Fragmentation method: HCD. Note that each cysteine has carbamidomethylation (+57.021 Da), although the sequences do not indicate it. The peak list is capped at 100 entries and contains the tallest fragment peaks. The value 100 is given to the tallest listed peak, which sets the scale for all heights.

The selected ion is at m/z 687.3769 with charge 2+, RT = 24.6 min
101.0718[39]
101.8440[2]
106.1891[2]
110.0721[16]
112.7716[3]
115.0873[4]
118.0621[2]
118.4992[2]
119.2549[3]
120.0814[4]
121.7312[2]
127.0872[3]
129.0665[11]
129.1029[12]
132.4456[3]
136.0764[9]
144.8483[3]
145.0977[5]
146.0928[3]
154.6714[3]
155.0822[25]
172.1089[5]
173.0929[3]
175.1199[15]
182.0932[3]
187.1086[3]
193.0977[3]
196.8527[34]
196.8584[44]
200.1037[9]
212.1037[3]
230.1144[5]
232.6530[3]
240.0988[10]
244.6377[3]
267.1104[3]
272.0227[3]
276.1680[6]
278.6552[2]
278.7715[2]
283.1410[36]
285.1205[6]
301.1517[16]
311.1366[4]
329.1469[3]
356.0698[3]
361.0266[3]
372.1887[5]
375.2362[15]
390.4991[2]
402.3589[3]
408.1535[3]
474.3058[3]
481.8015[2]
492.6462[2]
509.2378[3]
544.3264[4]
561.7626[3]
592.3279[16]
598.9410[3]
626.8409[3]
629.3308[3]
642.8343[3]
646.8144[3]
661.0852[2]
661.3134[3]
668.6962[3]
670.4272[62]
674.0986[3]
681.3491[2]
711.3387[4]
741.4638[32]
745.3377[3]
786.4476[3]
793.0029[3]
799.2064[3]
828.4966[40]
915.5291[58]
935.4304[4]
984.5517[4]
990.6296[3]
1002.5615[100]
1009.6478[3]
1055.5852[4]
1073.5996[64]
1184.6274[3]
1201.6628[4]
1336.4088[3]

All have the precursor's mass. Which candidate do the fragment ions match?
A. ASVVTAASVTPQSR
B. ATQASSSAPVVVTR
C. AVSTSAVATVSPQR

Result: B, ATQASSSAPVVVTR. Compare the matched b and y ions: 3 for A, 14 for B and 1 for C.

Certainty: 99%
Matched peaks:
101.0718: imm. Q
145.0977: a2
155.0822: b2-H2O
172.1089: int(QA-CO)
173.0929: b2
175.1199: y1
200.1037: int(QA)
212.1037: int(TQ-H2O)
230.1144: int(TQ)
276.1680: y2
283.1410: b3-H2O
301.1517: b3
372.1887: b4
375.2362: y3
474.3058: y4
592.3279: y12-H2O(2+)
670.4272: y6
741.4638: y7
828.4966: y8
915.5291: y9
984.5517: y10-H2O
1002.5615: y10
1055.5852: y11-H2O
1073.5996: y11
1184.6274: y12-NH3
1201.6628: y12